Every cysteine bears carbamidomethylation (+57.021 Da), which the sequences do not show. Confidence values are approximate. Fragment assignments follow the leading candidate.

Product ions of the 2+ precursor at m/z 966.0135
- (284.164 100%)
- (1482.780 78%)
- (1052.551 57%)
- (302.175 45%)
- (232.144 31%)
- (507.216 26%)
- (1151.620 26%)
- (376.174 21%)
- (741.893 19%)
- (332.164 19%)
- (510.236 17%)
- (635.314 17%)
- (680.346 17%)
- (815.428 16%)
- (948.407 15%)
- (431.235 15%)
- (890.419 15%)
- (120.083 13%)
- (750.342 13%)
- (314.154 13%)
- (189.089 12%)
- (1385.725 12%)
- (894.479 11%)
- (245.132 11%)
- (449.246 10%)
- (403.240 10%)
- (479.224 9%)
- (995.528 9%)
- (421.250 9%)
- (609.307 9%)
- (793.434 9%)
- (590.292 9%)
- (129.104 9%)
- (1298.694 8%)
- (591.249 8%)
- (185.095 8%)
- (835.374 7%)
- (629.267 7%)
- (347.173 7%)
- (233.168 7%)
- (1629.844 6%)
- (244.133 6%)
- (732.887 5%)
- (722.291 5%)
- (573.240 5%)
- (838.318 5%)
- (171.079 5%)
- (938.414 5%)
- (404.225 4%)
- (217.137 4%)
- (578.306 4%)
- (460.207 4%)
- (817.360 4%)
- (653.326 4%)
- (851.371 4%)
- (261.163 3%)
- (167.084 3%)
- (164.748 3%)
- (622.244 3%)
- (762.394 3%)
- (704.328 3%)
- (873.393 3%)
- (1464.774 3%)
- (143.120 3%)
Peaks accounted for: 232.144 y2, 347.173 y3, 510.236 y4, 609.307 y5, 680.346 y6, 793.434 y7, 894.479 y8, 995.528 y9, 1052.551 y10, 1151.620 y11, 1298.694 y12, 1385.725 y13, 1482.780 y14, 741.893 y14^2, 1629.844 y15, 815.428 y15^2, 189.089 b2, 302.175 b3, 449.246 b4, 1464.774 y14-H2O, 732.887 y14-H2O^2, 171.079 b2-H2O, 284.164 b3-H2O, 431.235 b4-H2O, 762.394 b7-H2O, 421.250 a4, 167.084 int. PS-H2O, 185.095 int. PS, 217.137 int. FP-CO, 233.168 int. IF-CO, 245.132 int. FP, 261.163 int. IF, 314.154 int. FPS-H2O, 332.164 int. FPS, 120.083 immonium F
Best hit: STIFPSFVGTTIAVYDGR (near certain, 99%)
Molecular formula: C89H135N21O27; Mass error: +14.9 ppm; Explained intensity: 73%; Cleavages seen: 15 of 17; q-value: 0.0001; Measured neutral mass: 1930.012 Da

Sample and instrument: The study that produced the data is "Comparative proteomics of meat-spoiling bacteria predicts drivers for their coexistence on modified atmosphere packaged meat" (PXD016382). Experimental condition: material: bacterial cells; medium: meat simulation medium; time: exponential growth phase. Proteolysis was carried out with trypsin. Instrument and fragmentation method: Q Exactive HF-X, HCD.